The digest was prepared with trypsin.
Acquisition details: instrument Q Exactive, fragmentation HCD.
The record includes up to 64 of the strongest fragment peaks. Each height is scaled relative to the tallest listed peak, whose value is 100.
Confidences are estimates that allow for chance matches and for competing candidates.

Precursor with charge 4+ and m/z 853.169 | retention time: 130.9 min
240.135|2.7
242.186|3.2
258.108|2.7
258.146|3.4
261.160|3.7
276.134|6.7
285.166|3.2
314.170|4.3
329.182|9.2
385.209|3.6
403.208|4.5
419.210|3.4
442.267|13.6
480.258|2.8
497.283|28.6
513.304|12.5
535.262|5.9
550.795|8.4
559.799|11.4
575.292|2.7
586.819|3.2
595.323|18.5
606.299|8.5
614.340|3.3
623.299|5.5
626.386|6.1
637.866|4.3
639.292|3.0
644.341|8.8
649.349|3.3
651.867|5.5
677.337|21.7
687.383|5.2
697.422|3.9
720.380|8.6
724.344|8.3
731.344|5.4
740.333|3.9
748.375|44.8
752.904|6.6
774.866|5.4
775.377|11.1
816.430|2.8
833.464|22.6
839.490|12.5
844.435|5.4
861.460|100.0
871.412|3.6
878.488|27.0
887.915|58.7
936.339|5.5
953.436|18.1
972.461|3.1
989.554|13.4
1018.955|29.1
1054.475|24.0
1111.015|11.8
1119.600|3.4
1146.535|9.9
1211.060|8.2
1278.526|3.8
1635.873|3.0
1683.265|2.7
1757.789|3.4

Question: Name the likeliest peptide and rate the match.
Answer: QRYSAAALKEALAMMPEGFETC[Carbamidomethyl]DVSRPPQR [near certain, 98%]

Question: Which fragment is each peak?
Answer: 497.283 = y4, 839.490 = y7 +VSR, 774.866 = y13^2+, 887.915 = y15^2+ +PE, 953.436 = y16^2+ +M, 1018.955 = y17^2+ +M, 1054.475 = y18^2+ +A, 1111.015 = y19^2+ +L, 1146.535 = y20^2+ +A, 1211.060 = y21^2+ +E, 285.166 = b2 +QR, 535.262 = b4 +YS, 606.299 = b5 +A, 677.337 = b6 +A, 748.375 = b7 +A, 861.460 = b8 +L, 989.554 = b9 +K, 559.799 = b10^2+ +E, 595.323 = b11^2+ +A, 651.867 = b12^2+ +L, 687.383 = b13^2+ +A, 752.904 = b14^2+ +M, 480.258 = y4-NH3, 1757.789 = y15-NH3, 731.344 = b7-NH3, 844.435 = b8-NH3, 550.795 = b10-H2O^2+, 720.380 = a7, 833.464 = a8, 240.135 = int KE-H2O, 242.186 = int LK, 258.146 = int KE, 314.170 = int EAL, 329.182 = int KEA, 385.209 = int EALA, 442.267 = int ALKE

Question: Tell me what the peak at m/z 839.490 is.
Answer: m/z: 839.490 | Ion: y7 | Description: the last 7 residues (VSRPPQR), charge 1+

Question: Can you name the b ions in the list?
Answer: b2, b4, b5, b6, b7, b8, b9, b10, b11, b12, b13 and b14.

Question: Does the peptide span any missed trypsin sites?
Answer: Yes; the enzyme missed 2, after R2 and K9.